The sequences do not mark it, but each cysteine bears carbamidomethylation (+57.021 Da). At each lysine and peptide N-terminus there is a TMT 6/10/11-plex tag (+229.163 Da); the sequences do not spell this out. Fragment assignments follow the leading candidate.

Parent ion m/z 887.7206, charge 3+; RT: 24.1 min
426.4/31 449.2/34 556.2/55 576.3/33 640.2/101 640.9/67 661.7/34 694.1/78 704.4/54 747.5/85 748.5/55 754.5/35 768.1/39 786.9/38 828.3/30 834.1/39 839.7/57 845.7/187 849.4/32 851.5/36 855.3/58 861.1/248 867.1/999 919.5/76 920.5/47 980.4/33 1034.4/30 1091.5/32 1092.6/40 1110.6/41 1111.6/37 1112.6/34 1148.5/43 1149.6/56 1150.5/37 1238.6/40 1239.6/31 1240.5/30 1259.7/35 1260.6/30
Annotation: y4 = 449.2; y8 = 747.5; y17^2 = 834.1; b5-H2O = 849.4; y10 = 919.5; y10+i = 920.5; y12 = 1091.5; y13 = 1148.5
Peptide call: M[Oxidation]QAQM[Dioxidation]QMQMQGGDGDGGALGHHV
ID confidence: unlikely
Alternative assignments: M[Oxidation]QAQMQM[Dioxidation]QMQGGDGDGGALGHHV - unlikely; MQAQM[Dioxidation]QMQM[Oxidation]QGGDGDGGALGHHV - unlikely; M[Oxidation]QAQMQMQM[Dioxidation]QGGDGDGGALGHHV - unlikely

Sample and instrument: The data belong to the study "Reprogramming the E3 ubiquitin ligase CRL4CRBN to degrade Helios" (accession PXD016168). Source organism: Homo sapiens. Sample conditions: run type: fraction series; strain: Jurkat; material: cells; health: T-cell acute lymphoblastic leukemia cell line; time: 4 hours; tmt channels: vehicle (DMSO) x3, ALV1 1 µM, ALV2 1 µM; fraction: 23. Protein cleavage by trypsin. Acquired on Orbitrap Fusion Lumos with CID. Expect fragment mass errors of up to 0.5 m/z.